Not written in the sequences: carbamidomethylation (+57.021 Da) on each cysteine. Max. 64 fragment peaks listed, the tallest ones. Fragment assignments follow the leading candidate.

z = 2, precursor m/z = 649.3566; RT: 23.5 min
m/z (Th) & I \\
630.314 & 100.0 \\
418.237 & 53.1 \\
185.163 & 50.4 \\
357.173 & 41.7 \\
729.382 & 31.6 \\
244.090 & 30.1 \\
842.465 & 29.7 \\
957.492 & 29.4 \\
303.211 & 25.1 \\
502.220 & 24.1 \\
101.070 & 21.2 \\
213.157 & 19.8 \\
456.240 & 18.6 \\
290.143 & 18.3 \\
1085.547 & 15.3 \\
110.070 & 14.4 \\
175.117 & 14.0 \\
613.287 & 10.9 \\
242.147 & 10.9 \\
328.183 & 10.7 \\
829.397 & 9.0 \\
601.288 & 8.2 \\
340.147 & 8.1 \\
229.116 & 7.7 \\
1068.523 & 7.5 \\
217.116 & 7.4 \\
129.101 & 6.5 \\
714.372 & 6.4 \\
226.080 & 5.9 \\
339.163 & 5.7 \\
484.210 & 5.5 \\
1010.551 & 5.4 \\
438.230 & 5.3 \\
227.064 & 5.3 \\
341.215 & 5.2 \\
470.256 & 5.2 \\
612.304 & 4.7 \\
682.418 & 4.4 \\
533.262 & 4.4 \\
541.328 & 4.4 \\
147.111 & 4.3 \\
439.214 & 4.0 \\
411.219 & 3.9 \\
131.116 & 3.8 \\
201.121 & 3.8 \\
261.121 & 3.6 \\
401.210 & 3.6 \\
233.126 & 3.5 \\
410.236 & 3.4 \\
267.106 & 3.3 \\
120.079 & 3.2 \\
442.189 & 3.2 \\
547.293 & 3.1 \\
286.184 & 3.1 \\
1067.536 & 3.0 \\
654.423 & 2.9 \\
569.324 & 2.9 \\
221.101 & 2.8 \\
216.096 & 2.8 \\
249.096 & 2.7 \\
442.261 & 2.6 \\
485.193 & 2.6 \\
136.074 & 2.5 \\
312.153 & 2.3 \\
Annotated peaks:
* 147.111 = y1 +K
* 303.211 = y2 +R
* 418.237 = y3 +D
* 533.262 = y4 +D
* 630.314 = y5 +P
* 729.382 = y6 +V
* 842.465 = y7 +L
* 957.492 = y8 +D
* 1085.547 = y9 +Q
* 213.157 = b2 +VL
* 341.215 = b3 +Q
* 456.240 = b4 +D
* 569.324 = b5 +L
* 129.101 = y1-H2O
* 286.184 = y2-NH3
* 401.210 = y3-NH3
* 612.304 = y5-H2O
* 613.287 = y5-NH3
* 1067.536 = y9-H2O
* 1068.523 = y9-NH3
* 438.230 = b4-H2O
* 439.214 = b4-NH3
* 185.163 = a2
* 541.328 = a5
* 201.121 = int DL-CO
* 216.096 = int QD-CO
* 229.116 = int DL
* 242.147 = int LQ
* 244.090 = int QD
* 312.153 = int VPD
* 328.183 = int DLV
* 357.173 = int LQD
* 470.256 = int LQDL
* 484.210 = int PDDR
* 101.070 = immonium Q
Suggested sequence: VLQDLVPDDRK (0.99)
Modified residues: none | Elemental formula: C56H96N16O19 | Theoretical neutral mass: 1296.7038 Da | Bond coverage: 9 of 10 | Source protein: Zinc finger protein 512 (ZNF512, Q96ME7) | Taxon: Homo sapiens

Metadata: Species sampled: Homo sapiens. The peptides come from proteins digested with trypsin. These are HCD spectra.